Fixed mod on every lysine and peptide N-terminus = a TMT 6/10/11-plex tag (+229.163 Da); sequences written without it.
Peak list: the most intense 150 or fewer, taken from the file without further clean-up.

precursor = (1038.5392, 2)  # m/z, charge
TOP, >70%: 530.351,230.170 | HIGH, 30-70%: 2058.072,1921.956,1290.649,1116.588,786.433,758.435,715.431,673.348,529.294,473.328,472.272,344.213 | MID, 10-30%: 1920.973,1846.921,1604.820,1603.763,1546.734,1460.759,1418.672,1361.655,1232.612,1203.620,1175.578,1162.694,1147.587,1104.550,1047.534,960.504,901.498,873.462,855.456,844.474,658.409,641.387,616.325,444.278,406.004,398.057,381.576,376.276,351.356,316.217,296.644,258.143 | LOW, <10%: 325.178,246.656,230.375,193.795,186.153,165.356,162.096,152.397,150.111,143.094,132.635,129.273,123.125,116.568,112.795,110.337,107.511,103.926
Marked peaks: 376.276 is y1 +K | 473.328 is y2 +P | 530.351 is y3 +G | 658.409 is y4 +Q | 715.431 is y5 +G | 844.474 is y6 +E | 901.498 is y7 +G | 1116.588 is y10 +SGA | 1203.620 is y11 +S | 1290.649 is y12 +S | 1460.759 is y14 +GL | 1604.820 is y16 +GS | 344.213 is b1 +N | 472.272 is b2 +Q | 529.294 is b3 +G | 616.325 is b4 +S | 673.348 is b5 +G | 786.433 is b6 +L | 873.462 is b7 +S | 960.504 is b8 +S | 1047.534 is b9 +S | 1104.550 is b10 +G | 1175.578 is b11 +A | 1232.612 is b12 +G | 1361.655 is b13 +E | 1418.672 is b14 +G | 1546.734 is b15 +Q | 1603.763 is b16 +G | 641.387 is y4-NH3 | 855.456 is b7-H2O | 316.217 is a1 | 444.278 is a2 | 758.435 is a6 | 1147.587 is a11 | 258.143 is internal SGL | 230.170 is intact tag
ID: NQGSGLSSSGAGEGQGPK - 0.99
Elemental formula: C79[13C]8H144N24[15N]2O32
Precursor mass error: -0.5 ppm
Intensity explained: 75%
Backbone bonds with an ion: 17 of 17
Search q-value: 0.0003
Taxon: Canis lupus
Precursor neutral mass: 2075.064 Da
Stretches of unproven order: none

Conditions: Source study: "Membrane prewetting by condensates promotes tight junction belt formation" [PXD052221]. This one is from Canis lupus familiaris. Sample details: strain: MDCK-II. The enzyme used for digestion was trypsin. For these measurements the instrument was Orbitrap Fusion Lumos.